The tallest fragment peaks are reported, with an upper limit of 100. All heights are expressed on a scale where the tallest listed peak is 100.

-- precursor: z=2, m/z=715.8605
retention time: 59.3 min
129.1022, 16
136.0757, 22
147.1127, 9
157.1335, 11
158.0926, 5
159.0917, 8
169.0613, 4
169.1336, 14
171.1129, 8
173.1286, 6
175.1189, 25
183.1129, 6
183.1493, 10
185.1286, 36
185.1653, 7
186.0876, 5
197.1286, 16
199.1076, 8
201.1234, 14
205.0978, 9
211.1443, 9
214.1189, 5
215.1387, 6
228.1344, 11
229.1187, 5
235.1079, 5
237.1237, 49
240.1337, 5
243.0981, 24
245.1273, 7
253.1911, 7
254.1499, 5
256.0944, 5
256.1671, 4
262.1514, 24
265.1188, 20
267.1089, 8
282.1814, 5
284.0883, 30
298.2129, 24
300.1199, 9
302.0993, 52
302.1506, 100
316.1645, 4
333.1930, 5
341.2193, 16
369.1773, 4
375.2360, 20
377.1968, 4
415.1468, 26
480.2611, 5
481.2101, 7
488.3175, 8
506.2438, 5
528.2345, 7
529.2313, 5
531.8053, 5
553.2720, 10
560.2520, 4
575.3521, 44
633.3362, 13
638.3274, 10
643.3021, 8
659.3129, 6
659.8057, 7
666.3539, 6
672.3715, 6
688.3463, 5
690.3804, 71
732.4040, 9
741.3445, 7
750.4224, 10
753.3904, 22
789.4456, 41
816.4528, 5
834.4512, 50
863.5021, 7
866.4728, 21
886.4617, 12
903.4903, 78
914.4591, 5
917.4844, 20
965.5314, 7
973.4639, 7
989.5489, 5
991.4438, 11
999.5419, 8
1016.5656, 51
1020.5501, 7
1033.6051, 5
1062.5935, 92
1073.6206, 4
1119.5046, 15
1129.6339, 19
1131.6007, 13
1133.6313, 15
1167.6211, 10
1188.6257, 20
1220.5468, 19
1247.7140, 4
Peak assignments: 175.12 y1 +R | 262.15 y2 +S | 375.24 y3 +I | 488.32 y4 +I | 575.35 y5 +S | 690.38 y6 +D | 789.45 y7 +V | 903.49 y8 +N | 1016.57 y9 +L | 1131.60 y10 +D | 1188.63 y11 +G | 243.10 b2 +[Acetyl]-AE | 300.12 b3 +G | 415.15 b4 +D | 528.23 b5 +L | 741.34 b7 +NV | 158.09 y1-NH3 | 245.13 y2-NH3 | 672.37 y6-H2O | 886.46 y8-NH3 | 999.54 y9-NH3 | 284.09 internal EGD-H2O | 302.10 internal EGD
ID: [Acetyl]-AEGDLNVDSIISR (firm)
Precursor mass error: +1.1 ppm | Intensity explained: 37% | Bonds covered: 11 of 12 | Precursor neutral mass: 1429.706 Da | Order taken from the database: A1-E2

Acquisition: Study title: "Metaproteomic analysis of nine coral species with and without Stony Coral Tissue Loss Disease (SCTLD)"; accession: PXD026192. Recorded for this sample: organism: Dichocoenia stokesii; material: coral nubbin (tissue with skeleton). Protease used: trypsin. The experiment used Orbitrap Fusion Lumos as its mass spectrometer.